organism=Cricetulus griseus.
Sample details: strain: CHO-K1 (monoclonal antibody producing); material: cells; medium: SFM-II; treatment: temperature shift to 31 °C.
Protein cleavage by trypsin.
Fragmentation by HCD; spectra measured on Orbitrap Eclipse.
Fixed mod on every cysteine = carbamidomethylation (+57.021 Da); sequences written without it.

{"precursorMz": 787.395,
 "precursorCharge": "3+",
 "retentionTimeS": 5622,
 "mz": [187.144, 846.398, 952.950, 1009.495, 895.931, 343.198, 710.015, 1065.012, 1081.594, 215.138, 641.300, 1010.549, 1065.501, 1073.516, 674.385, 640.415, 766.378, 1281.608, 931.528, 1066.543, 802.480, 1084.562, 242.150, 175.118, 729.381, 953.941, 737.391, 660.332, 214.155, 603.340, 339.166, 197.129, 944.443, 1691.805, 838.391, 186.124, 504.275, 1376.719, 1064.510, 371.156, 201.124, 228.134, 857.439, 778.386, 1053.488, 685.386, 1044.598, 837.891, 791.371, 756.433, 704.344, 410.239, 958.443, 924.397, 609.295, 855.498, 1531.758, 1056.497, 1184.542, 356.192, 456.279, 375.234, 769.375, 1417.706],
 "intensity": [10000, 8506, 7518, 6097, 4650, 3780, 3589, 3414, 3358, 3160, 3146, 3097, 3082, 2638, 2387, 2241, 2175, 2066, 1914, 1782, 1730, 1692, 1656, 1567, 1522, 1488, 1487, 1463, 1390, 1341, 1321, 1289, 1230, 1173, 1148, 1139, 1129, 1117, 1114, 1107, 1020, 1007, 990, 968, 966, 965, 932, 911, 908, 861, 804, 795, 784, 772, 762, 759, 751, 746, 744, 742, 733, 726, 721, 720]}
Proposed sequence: TIQLNVCNDEEIEKAVETVR [0.99]
PTMs: only the fixed ones
Cleavages seen: 15 of 19
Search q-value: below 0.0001
Protein match: D-beta-hydroxybutyrate dehydrogenase, mitochondrial (Bdh1, G3GSJ7)
Protein positions: 109-128
Organism: Cricetulus griseus
Measured neutral mass: 2359.163 Da
Order not shown by the fragments: T1-I2, D9-E11, T18-V19
What each peak is:
175.12 y1
187.14 a2
197.13 b2-H2O
201.12 internal TV
214.16 internal IQ-CO
215.14 b2
228.13 internal LN
242.15 internal IQ
343.20 b3
356.19 internal QLN
375.23 y3
456.28 b4
504.28 y4
603.34 y5
674.39 y6
766.38 y13++
802.48 y7
837.89 y14-NH3++
838.39 y14-NH3++ iso1
846.40 y14++
895.93 y15++
931.53 y8
944.44 y16-NH3++
952.95 y16++
1009.50 y17++
1044.60 y9
1064.51 y18-H2O++
1065.01 y18-NH3++
1073.52 y18++
1417.71 y12
1531.76 y13
1691.81 y14
Apparently also in the isolation window: RVIISAPSADAPMFVM(ox)GVNQDK (3+, m/z 788.07): b6 640.42, y6 660.33, b11 1081.59, y10 1184.54